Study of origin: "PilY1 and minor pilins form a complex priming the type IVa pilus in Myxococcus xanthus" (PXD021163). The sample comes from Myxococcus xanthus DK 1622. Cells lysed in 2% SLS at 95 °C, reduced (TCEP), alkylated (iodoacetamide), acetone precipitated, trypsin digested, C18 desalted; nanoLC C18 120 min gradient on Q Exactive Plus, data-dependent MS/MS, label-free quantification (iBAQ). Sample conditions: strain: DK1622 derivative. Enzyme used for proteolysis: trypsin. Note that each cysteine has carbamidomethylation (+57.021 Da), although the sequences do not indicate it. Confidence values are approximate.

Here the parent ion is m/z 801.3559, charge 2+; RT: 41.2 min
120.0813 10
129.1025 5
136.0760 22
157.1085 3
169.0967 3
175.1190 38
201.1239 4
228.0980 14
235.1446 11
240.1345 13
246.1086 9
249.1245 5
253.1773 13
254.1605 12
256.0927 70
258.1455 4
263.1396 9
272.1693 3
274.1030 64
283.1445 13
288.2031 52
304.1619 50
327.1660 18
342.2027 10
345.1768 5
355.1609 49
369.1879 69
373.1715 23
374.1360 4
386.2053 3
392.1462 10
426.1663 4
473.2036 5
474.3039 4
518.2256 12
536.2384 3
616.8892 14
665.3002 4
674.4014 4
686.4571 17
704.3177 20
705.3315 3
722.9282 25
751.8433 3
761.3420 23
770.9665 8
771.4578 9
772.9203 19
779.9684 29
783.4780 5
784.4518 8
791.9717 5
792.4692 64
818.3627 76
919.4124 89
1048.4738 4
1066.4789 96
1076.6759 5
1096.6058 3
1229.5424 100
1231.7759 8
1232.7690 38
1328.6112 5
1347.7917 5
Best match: DGTVYFTGGPTSDER (99%)
Chemical formula: C68H100N18O27
Monoisotopic mass: 1600.7005 Da
Error: -2.0 ppm
Share of listed intensity explained: 61%
Bonds covered: 9 of 14
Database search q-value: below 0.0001
From protein: Dipeptidyl peptidase IV (dpp4, Q1DEY9)
Position in protein: 427-441
Taxon: Myxococcus xanthus
Neutral mass: 1600.697 Da
Residues whose order the peaks leave open: D1-T3, P10-D13
Peak annotations:
120.0813 10 imm(F)
129.1025 5 n/a
136.0760 22 imm(Y)
157.1085 3 y1-H2O
169.0967 3 n/a
175.1190 38 y1
201.1239 4 int(TV)
228.0980 14 n/a
235.1446 11 int(VY-CO)
240.1345 13 int(GTV-H2O)
246.1086 9 a3
249.1245 5 int(FT)
253.1773 13 n/a
254.1605 12 n/a
256.0927 70 b3-H2O
258.1455 4 int(GTV)
263.1396 9 int(VY)
272.1693 3 n/a
274.1030 64 b3
283.1445 13 n/a
288.2031 52 n/a
304.1619 50 y2
327.1660 18 n/a
342.2027 10 n/a
345.1768 5 a4
355.1609 49 b4-H2O
369.1879 69 n/a
373.1715 23 b4
374.1360 4 n/a
386.2053 3 n/a
392.1462 10 n/a
426.1663 4 n/a
473.2036 5 n/a
474.3039 4 n/a
518.2256 12 b5-H2O
536.2384 3 b5
616.8892 14 n/a
665.3002 4 n/a
674.4014 4 n/a
686.4571 17 n/a
704.3177 20 y6
705.3315 3 n/a
722.9282 25 n/a
751.8433 3 n/a
761.3420 23 y7
770.9665 8 n/a
771.4578 9 n/a
772.9203 19 n/a
779.9684 29 n/a
783.4780 5 n/a
784.4518 8 n/a
791.9717 5 n/a
792.4692 64 n/a
818.3627 76 y8
919.4124 89 y9
1048.4738 4 y10-H2O
1066.4789 96 y10
1076.6759 5 n/a
1096.6058 3 n/a
1229.5424 100 y11
1231.7759 8 n/a
1232.7690 38 n/a
1328.6112 5 y12
1347.7917 5 n/a